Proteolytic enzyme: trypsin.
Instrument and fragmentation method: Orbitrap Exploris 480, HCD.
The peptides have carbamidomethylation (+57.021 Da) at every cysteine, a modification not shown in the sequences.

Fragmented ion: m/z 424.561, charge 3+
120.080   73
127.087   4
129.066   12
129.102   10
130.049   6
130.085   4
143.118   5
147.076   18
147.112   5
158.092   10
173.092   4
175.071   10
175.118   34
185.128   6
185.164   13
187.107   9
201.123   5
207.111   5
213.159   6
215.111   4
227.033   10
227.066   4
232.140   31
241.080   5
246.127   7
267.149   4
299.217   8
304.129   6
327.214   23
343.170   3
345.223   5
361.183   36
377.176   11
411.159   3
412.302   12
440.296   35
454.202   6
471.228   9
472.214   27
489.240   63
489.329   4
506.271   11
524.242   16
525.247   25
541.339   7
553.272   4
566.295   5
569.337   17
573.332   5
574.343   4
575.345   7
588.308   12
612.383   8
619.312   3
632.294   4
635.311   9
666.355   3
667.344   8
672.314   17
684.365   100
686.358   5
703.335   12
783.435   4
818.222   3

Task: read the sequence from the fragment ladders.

The 3+ precursor ion, m/z 424.561, has neutral mass 1270.661 Da.

The y-ion series, read from the C-terminus, with a start of 19.018 (water plus a proton):
y1 175.118: +156.100 = R
y2 232.140: +57.022 = G
y3 361.183: +129.043 = E
y4 489.240: +128.057 = Q
y5 588.308: +99.068 = V
y6 703.335: +115.027 = D
Step from the final y ion to the whole peptide (MH+): 568.33 = an unresolved gap

b ladder, starting at 1.007 for a proton, read from the N-terminus:
b? 327.214: +326.207 = an unresolved gap
b? 440.296: +113.082 = L/I
b? 569.337: +129.041 = E
b? 684.365: +115.028 = D
b? 783.435: +99.070 = V

These steps get as far as <326.207>LEDVQEGR, leaving the gaps open. Each L may be isoleucine.

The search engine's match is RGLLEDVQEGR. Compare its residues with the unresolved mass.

326.207 Da is RGL, whose residues add up to 326.207.
Its calculated mass is 1270.663 Da, and the precursor gives 1270.661.

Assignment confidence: almost certain
Labelled peaks: y1-17 at 158.092, y1 at 175.118, y2-17 at 215.111, y2 at 232.140, a3 at 299.217, b3 at 327.214, y3-18 at 343.170, y3 at 361.183, a4 at 412.302, b4 at 440.296, y4-18 at 471.228, y4-17 at 472.214, y4 at 489.240, b5 at 569.337, y5 at 588.308, b6-18 at 666.355, b6-17 at 667.344, b6 at 684.365, y6 at 703.335, b7 at 783.435